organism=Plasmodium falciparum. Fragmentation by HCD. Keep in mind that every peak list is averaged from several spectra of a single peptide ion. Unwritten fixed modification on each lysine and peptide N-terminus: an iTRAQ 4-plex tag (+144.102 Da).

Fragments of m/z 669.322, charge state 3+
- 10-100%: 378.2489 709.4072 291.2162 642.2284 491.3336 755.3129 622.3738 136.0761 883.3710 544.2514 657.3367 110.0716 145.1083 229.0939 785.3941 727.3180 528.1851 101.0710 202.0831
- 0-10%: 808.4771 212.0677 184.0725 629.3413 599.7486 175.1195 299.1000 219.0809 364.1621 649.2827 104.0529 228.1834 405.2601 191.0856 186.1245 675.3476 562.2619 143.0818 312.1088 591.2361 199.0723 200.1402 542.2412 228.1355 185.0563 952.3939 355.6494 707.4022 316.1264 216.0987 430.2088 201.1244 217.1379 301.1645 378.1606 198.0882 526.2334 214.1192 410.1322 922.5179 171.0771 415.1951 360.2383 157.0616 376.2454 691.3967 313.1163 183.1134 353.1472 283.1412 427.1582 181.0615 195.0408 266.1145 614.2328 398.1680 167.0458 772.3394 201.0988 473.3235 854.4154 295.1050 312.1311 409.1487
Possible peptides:
- SS[Phospho]ENIQSNNVSMISK, low
- S[Phospho]SENIQSNNVSMISK, low
Positional isomers that this scan does not fully resolve.
Peak assignments, assuming the first:
| m/z | ion |
|---|---|
| 378.2489 | y2 |
| 709.4072 | y5 |
| 291.2162 | y1 |
| 642.2284 | b4 |
| 491.3336 | y3 |
| 755.3129 | b5 |
| 622.3738 | y4 |
| 883.3710 | b6 |
| 544.2514 | b4-98 |
| 657.3367 | b5-98 |
| 145.1083 | whole tag |
| 229.0939 | internal NN |
| 785.3941 | b6-98 |
| 727.3180 | a5 |
| 528.1851 | b3 |
| 101.0710 | imm. Q |
| 202.0831 | internal SN |
| 808.4771 | y6 |
| 184.0725 | internal SN-18 |
| 219.0809 | internal SM |
| 104.0529 | imm. M |
| 191.0856 | internal SM-28 |
| 186.1245 | internal NV-28 |
| 200.1402 | internal NI-28 |
| 228.1355 | internal NI |
| 952.3939 | b7-18 |
| 316.1264 | internal SNN |
| 216.0987 | internal QS |
| 430.2088 | b3-98 |
| 201.1244 | internal IS |
| 301.1645 | b2-98 |
| 198.0882 | internal QS-18 |
| 214.1192 | internal NV |
| 922.5179 | y7 |
| 415.1951 | internal SNNV |
| 360.2383 | y2-18 |
| 691.3967 | y5-18 |
| 183.1134 | internal IS-18 |
| 614.2328 | a4 |
| 201.0988 | internal NN-28 |
| 473.3235 | y3-18 |